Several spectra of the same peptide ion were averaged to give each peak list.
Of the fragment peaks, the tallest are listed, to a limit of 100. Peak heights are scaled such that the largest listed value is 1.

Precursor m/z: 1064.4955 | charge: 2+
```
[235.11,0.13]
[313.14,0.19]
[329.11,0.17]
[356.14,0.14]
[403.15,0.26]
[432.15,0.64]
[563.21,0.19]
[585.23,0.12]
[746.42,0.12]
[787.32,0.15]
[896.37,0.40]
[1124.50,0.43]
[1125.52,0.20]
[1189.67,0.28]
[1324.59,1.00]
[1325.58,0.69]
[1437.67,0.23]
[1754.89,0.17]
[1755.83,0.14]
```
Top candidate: TTGNPYGIAEDIVFSMPC[Carbamidomethyl]R (prob. 90%)
Elemental formula: C92H142N24O30S2
Calculated mass: 2126.9765 Da
Backbone bonds with an ion: 7 of 18
Source protein: Malate dehydrogenase [NADP], chloroplastic (P15719)
Residues whose order the peaks leave open: T1-N4, P5-G7, A9-E10, D11-I12, V13-S15, P17-R19
Fragment ions: 356.14 = b4-H2O; 432.15 = y3; 563.21 = y4; 787.32 = b8-NH3; 896.37 = y7; 1124.50 = y9; 1125.52 = y9 isotope; 1324.59 = y11; 1325.58 = y11 isotope; 1437.67 = y12; 1754.89 = y15; 1755.83 = y15 isotope

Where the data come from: Sampled organism(s): Zea mays. Fragmentation: HCD. MS2 resolution: low (0.5 m/z tolerance).